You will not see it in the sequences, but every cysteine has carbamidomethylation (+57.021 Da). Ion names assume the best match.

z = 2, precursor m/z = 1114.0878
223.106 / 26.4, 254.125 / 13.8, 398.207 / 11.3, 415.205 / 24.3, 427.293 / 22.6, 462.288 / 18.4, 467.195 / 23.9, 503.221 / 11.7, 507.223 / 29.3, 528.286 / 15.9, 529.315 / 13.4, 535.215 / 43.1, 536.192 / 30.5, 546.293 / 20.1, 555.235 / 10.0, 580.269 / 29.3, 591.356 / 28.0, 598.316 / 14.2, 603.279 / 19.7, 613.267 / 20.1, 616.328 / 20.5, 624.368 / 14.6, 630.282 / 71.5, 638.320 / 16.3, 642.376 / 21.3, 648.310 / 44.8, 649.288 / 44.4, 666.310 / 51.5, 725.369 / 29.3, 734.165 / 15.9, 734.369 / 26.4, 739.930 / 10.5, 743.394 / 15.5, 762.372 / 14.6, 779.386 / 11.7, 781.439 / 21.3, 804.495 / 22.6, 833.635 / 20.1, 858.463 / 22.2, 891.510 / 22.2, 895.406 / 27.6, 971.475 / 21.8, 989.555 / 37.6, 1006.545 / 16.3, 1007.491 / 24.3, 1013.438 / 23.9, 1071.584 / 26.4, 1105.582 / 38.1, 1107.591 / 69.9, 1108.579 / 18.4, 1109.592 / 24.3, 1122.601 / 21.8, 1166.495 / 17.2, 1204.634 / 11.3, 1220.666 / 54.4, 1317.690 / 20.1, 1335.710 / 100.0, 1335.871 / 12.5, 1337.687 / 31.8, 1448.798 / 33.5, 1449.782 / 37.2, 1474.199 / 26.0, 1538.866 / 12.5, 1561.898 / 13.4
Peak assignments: y4 (462.288) | y7 +TLQ (804.495) | y8 +S (891.510) | y9 +D (1006.545) | y10 +T (1107.591) | y11 +L (1220.666) | y12 +D (1335.710) | y13 +L (1448.798) | y14 +L (1561.898) | y14(2+) (781.439) | b6 (666.310) | b7 +L (779.386) | b9 +LD (1007.491) | y12-H2O (1317.690) | b5-H2O (535.215) | b5-NH3 (536.192) | b6-H2O (648.310) | b6-NH3 (649.288) | b7-NH3 (762.372) | b11-NH3 (1204.634) | a2 (223.106) | p-NH3(2+) (1105.582) | int. SILL (427.293)
Candidate sequences:
#1 SYSQSILLDLTDSTLQTTLK: 90%
Matched intensity: 45% | Backbone bonds with an ion: 9 of 19 | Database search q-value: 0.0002 | Measured neutral mass: 2226.161 Da | Residues the ladder does not order: S1-I6, T14-Q16, T17-K20

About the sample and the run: Species: Ovis aries. Proteomic profiling of biodegradable small-diameter tissue-engineered vascular grafts explanted from the sheep carotid artery after long-term implantation, to find molecular signatures of graft remodelling or failure. Grafts are compared with intact contralateral carotid arteries from the same animals. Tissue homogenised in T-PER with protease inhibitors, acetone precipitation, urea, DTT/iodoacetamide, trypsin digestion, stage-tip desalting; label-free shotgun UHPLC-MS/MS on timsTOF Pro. Digested with trypsin. The spectra were recorded on timsTOF Pro.